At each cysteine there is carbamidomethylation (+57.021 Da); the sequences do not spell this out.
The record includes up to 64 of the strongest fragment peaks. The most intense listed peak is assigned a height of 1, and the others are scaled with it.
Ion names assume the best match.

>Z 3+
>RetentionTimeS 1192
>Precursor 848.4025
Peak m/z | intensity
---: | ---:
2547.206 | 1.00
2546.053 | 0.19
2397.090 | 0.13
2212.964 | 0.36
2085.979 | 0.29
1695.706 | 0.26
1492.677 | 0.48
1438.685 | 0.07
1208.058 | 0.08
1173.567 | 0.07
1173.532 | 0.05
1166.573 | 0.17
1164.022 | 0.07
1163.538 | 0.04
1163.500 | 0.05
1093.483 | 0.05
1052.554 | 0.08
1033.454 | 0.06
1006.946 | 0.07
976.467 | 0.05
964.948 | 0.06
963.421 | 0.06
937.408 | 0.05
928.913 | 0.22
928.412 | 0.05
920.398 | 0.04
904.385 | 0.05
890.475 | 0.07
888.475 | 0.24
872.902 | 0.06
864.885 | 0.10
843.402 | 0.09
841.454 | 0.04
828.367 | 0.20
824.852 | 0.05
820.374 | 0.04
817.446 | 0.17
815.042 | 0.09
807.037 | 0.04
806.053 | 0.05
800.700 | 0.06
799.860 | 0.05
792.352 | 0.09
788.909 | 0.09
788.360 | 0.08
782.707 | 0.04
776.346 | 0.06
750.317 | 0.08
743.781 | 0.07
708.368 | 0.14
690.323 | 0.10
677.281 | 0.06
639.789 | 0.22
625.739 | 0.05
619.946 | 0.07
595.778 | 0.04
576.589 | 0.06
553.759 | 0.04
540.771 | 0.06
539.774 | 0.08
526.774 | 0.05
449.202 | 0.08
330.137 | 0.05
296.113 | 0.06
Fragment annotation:
817.45: y8
888.48: y9
1166.57: y11
2085.98: y20
1208.06: y23(2+)
708.37: b6
553.76: b10(2+)
1163.54: b11
639.79: b12(2+)
1492.68: b14
828.37: b15(2+)
963.42: b18(2+)
1006.95: b19(2+)
2212.96: b21
2397.09: b23
1164.02: y22-NH3(2+)
1033.45: b20-H2O(2+)
449.20: VDYA internal
Proposed sequence: KAEEHISSSHGDVDYAQASAELAK
Assignment confidence: 99%
Alternative assignments: none
Modified residues: none | Monoisotopic mass: 2542.1936 Da | Precursor error: -3.1 ppm | Cleavages seen: 14 of 23 | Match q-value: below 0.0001 | Protein: ATP synthase epsilon chain (atpC, P58646) | Species: Escherichia coli | Measured neutral mass: 2542.186 Da | Order not shown by the fragments: A2-E4, H5-I6, S7-H10, Q17-A18, A20-E21, L22-A23

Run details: The study covers Saccharomyces cerevisiae and Escherichia coli str. K-12 substr. W3110. Experimental condition: extract: newly synthesised protein eluate (amino acid-blocked streptavidin beads). Digestion enzyme: trypsin. Mass spectrometer: Bruker Daltonics timsTOF series.